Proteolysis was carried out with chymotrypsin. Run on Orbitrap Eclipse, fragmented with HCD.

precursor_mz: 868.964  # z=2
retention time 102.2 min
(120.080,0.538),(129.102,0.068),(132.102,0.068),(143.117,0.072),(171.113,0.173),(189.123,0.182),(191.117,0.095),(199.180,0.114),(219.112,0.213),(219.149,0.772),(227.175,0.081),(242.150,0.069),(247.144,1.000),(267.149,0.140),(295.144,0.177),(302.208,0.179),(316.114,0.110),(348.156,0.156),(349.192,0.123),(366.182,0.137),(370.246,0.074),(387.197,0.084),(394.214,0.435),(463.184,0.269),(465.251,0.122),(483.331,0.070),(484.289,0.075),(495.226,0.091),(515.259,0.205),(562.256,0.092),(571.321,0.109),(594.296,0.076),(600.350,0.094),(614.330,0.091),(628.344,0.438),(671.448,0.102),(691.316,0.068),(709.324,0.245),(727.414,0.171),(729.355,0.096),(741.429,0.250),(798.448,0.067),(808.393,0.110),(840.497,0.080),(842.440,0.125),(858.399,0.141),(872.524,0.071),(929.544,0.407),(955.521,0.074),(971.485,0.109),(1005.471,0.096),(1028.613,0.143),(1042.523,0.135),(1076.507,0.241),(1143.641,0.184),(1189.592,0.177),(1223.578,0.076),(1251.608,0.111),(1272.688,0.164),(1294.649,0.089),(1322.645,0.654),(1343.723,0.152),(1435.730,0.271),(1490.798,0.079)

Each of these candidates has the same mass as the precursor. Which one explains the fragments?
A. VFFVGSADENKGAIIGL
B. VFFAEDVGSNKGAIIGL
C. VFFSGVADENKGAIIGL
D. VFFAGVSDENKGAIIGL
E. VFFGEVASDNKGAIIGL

Answer: B
Counting the matched b and y ions gives 11 for A, 20 for B, 11 for C, 13 for D and 11 for E.

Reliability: 99%
Assigned peaks:
mz,ion
120.080,imm F
132.102,y(1)
171.113,y(2)-H2O
189.123,y(2)
191.117,int(FA-CO)
199.180,int(II-CO)
219.112,int(FA)
219.149,a(2)
227.175,int(II)
242.150,int(GAI)
247.144,b(2)
267.149,int(FF-CO)
295.144,int(FF)
302.208,y(3)
316.114,int(AED)
348.156,int(FAE)
366.182,int(FFA)
370.246,int(KGAI)
394.214,b(3)
463.184,int(FAED)
465.251,b(4)
495.226,int(FFAE)
594.296,b(5)
671.448,y(7)
691.316,b(6)-H2O
709.324,b(6)
808.393,b(7)
872.524,y(9)
929.544,y(10)
1028.613,y(11)
1143.641,y(12)
1251.608,b(12)
1272.688,y(13)
1294.649,a(13)
1322.645,b(13)
1343.723,y(14)
1435.730,b(14)
1490.798,y(15)